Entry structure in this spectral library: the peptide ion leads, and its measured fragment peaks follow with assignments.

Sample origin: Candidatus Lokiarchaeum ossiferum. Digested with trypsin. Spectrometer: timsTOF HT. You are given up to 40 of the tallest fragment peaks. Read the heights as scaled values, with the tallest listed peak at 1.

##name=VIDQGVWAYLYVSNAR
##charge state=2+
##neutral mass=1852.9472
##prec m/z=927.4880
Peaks
301.110 0.15,
328.186 0.11 [b3],
345.203 0.07,
357.175 0.08 [internal IDQ],
400.181 0.19 [internal DQGV],
447.230 0.27 [y4],
456.242 0.15 [b4],
499.246 0.23,
513.268 0.54 [b5],
546.300 0.44 [y5],
584.342 0.14 [a6],
586.255 0.08,
594.330 0.08 [b6-H2O],
595.307 0.17 [b6-NH3],
612.334 0.67 [b6],
621.281 0.08,
657.300 0.09,
685.330 0.08,
691.365 0.10,
706.374 0.09,
709.358 0.62 [y6],
756.376 0.09,
764.894 0.10,
770.385 0.13,
777.384 0.19,
798.416 0.24 [b7],
822.403 0.10,
822.435 0.19,
822.455 0.27 [y7],
823.447 0.33,
869.453 0.28 [b8],
918.969 0.16 [parent-NH3++],
923.290 0.10,
985.508 0.72 [y8],
1032.523 0.16 [b9],
1056.550 0.61 [y9],
1242.627 1.00 [y10],
1244.612 0.16,
1279.627 0.08,
1398.724 0.17 [y12]
Estimated confidence: near certain

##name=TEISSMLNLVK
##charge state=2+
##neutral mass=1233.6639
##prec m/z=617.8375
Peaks
185.097 0.05,
203.085 0.09,
231.088 0.09,
231.093 0.23 [b2],
320.121 0.07,
412.210 0.05,
431.219 0.17 [b4],
473.307 0.12 [y4],
484.219 0.06,
484.778 0.09,
501.186 0.05,
502.797 0.11 [y9++],
503.242 0.08,
527.260 0.06,
560.772 0.06,
586.392 0.20 [y5],
599.824 0.06,
608.834 0.07 [parent-H2O++],
620.326 0.07,
660.285 0.06,
700.372 0.08,
717.442 0.09 [y6],
722.489 0.06,
728.353 0.06,
728.367 0.05,
742.425 0.06,
756.973 0.06,
804.467 0.36 [y7],
805.442 0.08,
806.475 0.14,
826.407 0.05,
846.442 0.06,
870.444 0.07,
891.493 1.00 [y8],
893.492 0.10,
893.514 0.13,
901.462 0.06,
919.895 0.08,
1004.581 0.90 [y9],
1005.604 0.14
Estimated confidence: near certain

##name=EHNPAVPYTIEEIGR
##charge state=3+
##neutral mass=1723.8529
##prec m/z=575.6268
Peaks
261.121 0.08 [internal PY],
345.223 0.08 [y3],
381.150 0.19 [b3],
418.218 0.05,
474.260 0.08,
474.272 0.06 [y4],
475.273 0.10,
530.278 0.18 [y9-H2O++],
531.230 0.08 [b5-H2O],
539.284 0.26 [y9++],
549.243 0.28 [b5],
569.624 0.05 [parent-H2O+++],
586.302 0.06,
603.284 0.06,
603.310 0.60 [y5],
604.304 0.09,
604.320 0.07,
605.298 0.06,
621.318 0.09,
627.297 0.12,
627.798 0.21,
630.303 0.06 [b6-H2O],
632.328 0.07,
637.628 0.05,
648.310 1.00 [b6],
684.349 0.05,
716.391 0.46 [y6],
717.410 0.05,
754.356 0.09,
803.395 0.06,
817.443 0.70 [y7],
909.429 0.07,
965.441 0.05,
980.513 0.12 [y8],
1009.472 0.07 [b9],
1044.455 0.08,
1060.547 0.05 [y9-NH3],
1077.559 0.23 [y9],
1253.596 0.07,
1254.584 0.04
Estimated confidence: near certain

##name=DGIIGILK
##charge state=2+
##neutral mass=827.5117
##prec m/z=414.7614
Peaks
240.130 0.03,
260.194 0.19 [y2],
260.204 0.02,
267.197 0.03,
284.195 0.16 [internal GII],
285.186 0.03,
286.137 0.06 [b3],
287.135 0.02,
340.675 0.02,
341.213 0.02,
343.160 0.03,
351.273 0.02,
369.285 0.02,
370.278 0.02,
373.277 0.06 [y3],
381.208 0.02 [b4-H2O],
397.270 0.03,
397.282 0.03 [internal IIGI],
398.290 0.04,
430.301 0.52 [y4],
431.293 0.03,
438.188 0.02,
438.231 0.04 [b5-H2O],
455.235 0.02,
459.248 0.02,
465.344 0.02,
484.291 0.03,
530.250 0.02,
543.387 1.00 [y5],
554.362 0.02,
569.331 0.02 [b6],
618.377 0.02,
656.466 0.10 [y6],
656.484 0.04,
657.480 0.08,
713.498 0.07 [y7],
714.372 0.02,
714.469 0.02,
723.461 0.02,
723.486 0.02
Estimated confidence: near certain

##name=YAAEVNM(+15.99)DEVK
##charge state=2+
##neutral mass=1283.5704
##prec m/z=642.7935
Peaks
207.112 0.18 [a2],
235.107 0.23 [b2],
272.120 0.04,
306.142 0.22 [b3],
364.148 0.04,
371.189 0.06,
407.189 0.14,
414.198 0.07 [internal AEVN],
435.185 0.28 [b4],
446.212 0.04,
463.216 0.06,
489.237 0.06,
490.250 0.07 [y4],
506.149 0.05,
506.260 0.07 [a5],
517.239 0.08,
525.744 0.22 [y9++],
525.756 0.04,
534.256 0.09 [b5],
561.264 0.04 [y10++],
634.276 0.07 [parent-NH3++],
637.287 0.15 [y5],
687.321 0.05,
687.335 0.12 [y6-CH4SO],
751.314 0.05,
751.332 0.80 [y6],
753.329 0.14,
833.373 0.04 [y7-NH3],
850.396 0.84 [y7],
851.413 0.09,
915.436 0.11,
961.429 0.09 [y8-H2O],
979.442 0.55 [y8],
981.431 0.06,
986.476 0.19 [y9-CH4SO],
1032.466 0.06 [y9-H2O],
1050.475 1.00 [y9],
1051.448 0.06,
1057.515 0.07 [y10-CH4SO],
1121.519 0.28 [y10]
Estimated confidence: near certain

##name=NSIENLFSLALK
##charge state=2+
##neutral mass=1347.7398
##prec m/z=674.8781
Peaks
297.149 0.16,
315.162 0.17 [b3],
357.178 0.08 [internal IEN],
399.184 0.07,
419.219 0.07,
428.179 0.07,
444.204 0.14 [b4],
518.302 0.11,
524.206 0.09,
531.353 0.41 [y5],
545.303 0.09,
556.776 0.11,
565.840 0.10,
574.346 0.12 [y10++],
590.286 0.14,
617.329 0.08,
626.315 0.07,
630.814 0.14,
648.335 0.14,
657.354 0.09,
666.355 0.10 [parent-NH3++],
667.362 0.14,
671.334 0.12 [b6],
678.397 0.08,
678.420 1.00 [y6],
685.396 0.08,
723.405 0.10,
757.389 0.18,
791.490 0.19 [y7],
792.507 0.18,
793.495 0.14,
905.541 0.40 [y8],
905.563 0.07,
906.530 0.14,
907.565 0.15,
1016.572 0.23 [y9-H2O],
1034.586 0.84 [y9],
1036.576 0.08,
1046.563 0.07,
1147.662 0.18 [y10]
Estimated confidence: near certain